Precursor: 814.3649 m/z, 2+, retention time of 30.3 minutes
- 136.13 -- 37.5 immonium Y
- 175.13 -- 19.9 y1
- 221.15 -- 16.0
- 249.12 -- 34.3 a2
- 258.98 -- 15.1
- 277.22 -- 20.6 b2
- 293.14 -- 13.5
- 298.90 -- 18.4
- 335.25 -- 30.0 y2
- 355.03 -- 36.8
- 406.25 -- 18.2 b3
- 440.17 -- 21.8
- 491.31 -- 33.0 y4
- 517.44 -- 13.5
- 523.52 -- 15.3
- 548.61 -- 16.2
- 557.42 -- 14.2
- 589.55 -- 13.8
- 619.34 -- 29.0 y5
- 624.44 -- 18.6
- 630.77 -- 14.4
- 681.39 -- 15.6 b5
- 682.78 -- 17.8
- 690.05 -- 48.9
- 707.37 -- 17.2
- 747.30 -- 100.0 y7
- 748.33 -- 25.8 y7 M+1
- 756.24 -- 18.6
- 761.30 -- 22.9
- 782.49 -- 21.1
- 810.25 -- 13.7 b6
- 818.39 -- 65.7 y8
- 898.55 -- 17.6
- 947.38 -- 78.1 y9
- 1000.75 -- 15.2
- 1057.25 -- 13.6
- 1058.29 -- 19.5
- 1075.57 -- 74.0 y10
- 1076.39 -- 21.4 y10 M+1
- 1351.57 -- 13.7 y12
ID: IYEM(ox)QEAGAQGVC(cam)R
How sure: 99%
Calculated monoisotopic mass: 1626.7130 Da
Mass error: +1.4 ppm
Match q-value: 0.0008
Observed mass: 1626.715 Da
Residues the ladder does not order: I1-Y2, G8-A9, G11-V12

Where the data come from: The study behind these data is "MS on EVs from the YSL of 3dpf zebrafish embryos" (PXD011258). The sample originates from Danio rerio. The sample: material: extracellular vesicles. The digestion used trypsin. The fragmentation method was HCD, and the measurements were made on LTQ Orbitrap. MS2 resolution: low (0.5 m/z tolerance).